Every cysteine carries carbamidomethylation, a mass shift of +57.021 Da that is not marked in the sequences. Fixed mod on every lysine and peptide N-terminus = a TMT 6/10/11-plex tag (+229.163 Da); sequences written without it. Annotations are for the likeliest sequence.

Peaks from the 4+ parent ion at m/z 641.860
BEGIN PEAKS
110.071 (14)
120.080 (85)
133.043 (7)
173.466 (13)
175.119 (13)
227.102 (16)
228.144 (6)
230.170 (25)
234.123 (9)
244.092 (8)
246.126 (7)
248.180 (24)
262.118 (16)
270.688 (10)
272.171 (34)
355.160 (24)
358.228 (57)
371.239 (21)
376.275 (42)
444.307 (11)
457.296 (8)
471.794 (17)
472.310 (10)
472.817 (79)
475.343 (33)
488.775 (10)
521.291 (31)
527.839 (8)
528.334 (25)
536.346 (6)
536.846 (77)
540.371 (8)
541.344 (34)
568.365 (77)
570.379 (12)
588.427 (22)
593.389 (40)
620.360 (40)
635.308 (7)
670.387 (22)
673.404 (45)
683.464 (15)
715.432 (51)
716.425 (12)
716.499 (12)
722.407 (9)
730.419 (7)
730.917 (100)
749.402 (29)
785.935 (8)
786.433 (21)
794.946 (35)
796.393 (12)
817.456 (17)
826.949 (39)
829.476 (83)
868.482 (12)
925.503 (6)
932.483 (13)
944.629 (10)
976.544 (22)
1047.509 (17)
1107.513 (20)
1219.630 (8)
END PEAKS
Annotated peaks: 120.080 (immonium F); 133.043 (immonium C(cam)); 230.170 (tag ion); 234.123 (int FN-CO); 244.092 (int QD); 262.118 (int FN); 358.228 (b(1)); 376.275 (y(1)); 444.307 (y(4)^2); 472.310 (int GGK); 472.817 (y(5)^2); 528.334 (y(6)-NH3^2); 536.846 (y(6)^2); 540.371 (a(3)); 568.365 (b(3)); 593.389 (y(7)^2); 673.404 (y(8)^2); 715.432 (b(4)); 722.407 (y(9)-NH3^2); 730.917 (y(9)^2); 785.935 (y(10)-H2O^2); 786.433 (y(10)-NH3^2); 794.946 (y(10)^2); 829.476 (b(5)); 868.482 (y(11)^2); 925.503 (y(12)^2); 944.629 (y(5)); 976.544 (b(6)); 1219.630 (b(8))
Candidates: {"QPLFNFQDCLQGGKPK": "secure, 99%"}
PTMs: only the fixed ones
Molecular formula: C108[13C]12H189N26[15N]3O30S
Monoisotopic mass: 2563.4189 Da
Source protein: Ubiquitin-like modifier-activating enzyme ATG7 (CTHT_0052280, G0SDM2)
Protein positions: 406-421
Taxon: Chaetomium thermophilum
Stretches of unproven order: P2-L3, G13-P15

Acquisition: The analysed material came from Thermochaetoides thermophila. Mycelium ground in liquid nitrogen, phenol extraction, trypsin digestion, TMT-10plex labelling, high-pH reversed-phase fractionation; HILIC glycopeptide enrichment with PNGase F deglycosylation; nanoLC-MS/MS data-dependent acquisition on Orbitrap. Experimental condition: strain: CGMCC 3.17990; material: mycelium; medium: CCM medium; time: 3 days growth; temperature: 30, 50 and 55 °C mixed in one TMT set; fraction: 6. The sample was digested using trypsin. Recorded with HCD fragmentation (instrument: Q Exactive Plus).